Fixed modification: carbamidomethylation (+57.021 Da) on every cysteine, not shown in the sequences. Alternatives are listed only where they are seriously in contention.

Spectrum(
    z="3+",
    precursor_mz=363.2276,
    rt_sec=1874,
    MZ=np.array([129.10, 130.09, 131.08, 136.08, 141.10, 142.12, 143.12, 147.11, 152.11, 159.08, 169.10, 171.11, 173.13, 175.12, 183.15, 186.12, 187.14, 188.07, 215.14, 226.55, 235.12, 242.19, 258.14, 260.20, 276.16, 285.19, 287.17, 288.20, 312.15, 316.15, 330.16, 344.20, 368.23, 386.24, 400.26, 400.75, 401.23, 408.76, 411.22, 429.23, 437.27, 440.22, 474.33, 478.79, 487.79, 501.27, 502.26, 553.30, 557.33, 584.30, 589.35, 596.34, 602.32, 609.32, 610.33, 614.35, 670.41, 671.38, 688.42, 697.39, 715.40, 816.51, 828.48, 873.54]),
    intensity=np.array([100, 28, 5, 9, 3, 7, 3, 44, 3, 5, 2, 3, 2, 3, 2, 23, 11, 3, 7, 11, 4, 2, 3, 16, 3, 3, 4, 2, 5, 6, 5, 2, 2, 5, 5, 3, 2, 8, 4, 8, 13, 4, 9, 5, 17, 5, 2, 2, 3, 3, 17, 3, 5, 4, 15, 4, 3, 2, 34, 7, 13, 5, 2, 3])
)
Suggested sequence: ITGKVDTLIK (confidence 99%)
Modifications: none | Molecular formula: C49H90N12O15 | Mass error: -3.6 ppm | Matched intensity: 78% | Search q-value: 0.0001 | Species: Fervidobacterium pennivorans | Order not shown by the fragments: none
Assigned peaks:
- y1-H2O, 129.10
- y1-NH3, 130.09
- internal TG-CO, 131.08
- y1, 147.11
- internal TG, 159.08
- internal GK, 186.12
- y3 2+, 187.14
- b2, 215.14
- y2-H2O, 242.19
- y2, 260.20
- internal GKV, 285.19
- internal TGK, 287.17
- internal DTL-H2O, 312.15
- internal VDT, 316.15
- internal DTL, 330.16
- internal TGKV, 386.24
- b4, 400.26
- y7 2+, 408.76
- internal VDTL, 429.23
- y8 2+, 437.27
- y4, 474.33
- y9-H2O 2+, 478.79
- y9 2+, 487.79
- y5, 589.35
- b6-H2O, 596.34
- b6, 614.35
- y6-H2O, 670.41
- y6, 688.42
- b7-H2O, 697.39
- b7, 715.40
- y7, 816.51
- b8, 828.48
- y8, 873.54

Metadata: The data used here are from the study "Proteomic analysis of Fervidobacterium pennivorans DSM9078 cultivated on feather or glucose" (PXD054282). Sample organism: Fervidobacterium pennivorans DSM 9078. Conditions of this sample: strain: DSM 9078; genome: CP003260. Enzyme: trypsin. Measurements were performed with Orbitrap Exploris 480 as the instrument.